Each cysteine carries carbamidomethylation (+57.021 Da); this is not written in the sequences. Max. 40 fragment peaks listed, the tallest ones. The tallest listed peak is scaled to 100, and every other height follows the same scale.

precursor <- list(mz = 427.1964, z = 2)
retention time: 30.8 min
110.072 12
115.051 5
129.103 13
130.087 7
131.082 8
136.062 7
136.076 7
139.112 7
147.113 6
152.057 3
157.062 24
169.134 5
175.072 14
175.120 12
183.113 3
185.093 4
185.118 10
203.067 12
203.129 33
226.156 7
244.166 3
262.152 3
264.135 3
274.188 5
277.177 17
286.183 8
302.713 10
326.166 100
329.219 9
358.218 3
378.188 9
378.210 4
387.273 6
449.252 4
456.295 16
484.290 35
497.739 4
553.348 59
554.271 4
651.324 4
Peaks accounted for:
175.12  y1 +R
274.19  y2 +V
387.27  y3 +I
554.27  y4 +S(+79.97)
651.32  y5 +P
326.17  y5++
203.07  b2 +SD
456.30  y4-H3PO4
553.35  y5-H3PO4
277.18  y5-H3PO4++
175.07  a2
378.21  parent-H3PO4++
Top candidate: SDPS(+79.97)IVR (confidence 99%)
Chemical formula: C32H57N10O15P; Theoretical neutral mass: 852.3742 Da; Precursor mass error: +4.7 ppm; Share of listed intensity explained: 50%; Order taken from the database: S1-D2

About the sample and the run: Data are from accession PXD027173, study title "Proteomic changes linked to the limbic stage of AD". The origin of the sample is Homo sapiens. Sample conditions: material: brain tissue, perirhinal cortex; clinical group: Alzheimer's disease (Braak stage III-IV); extract: Fe(III)-IMAC phosphopeptide enrichment. Digestion was done with trypsin. Fragment spectra were generated by HCD and measured on Q Exactive HF.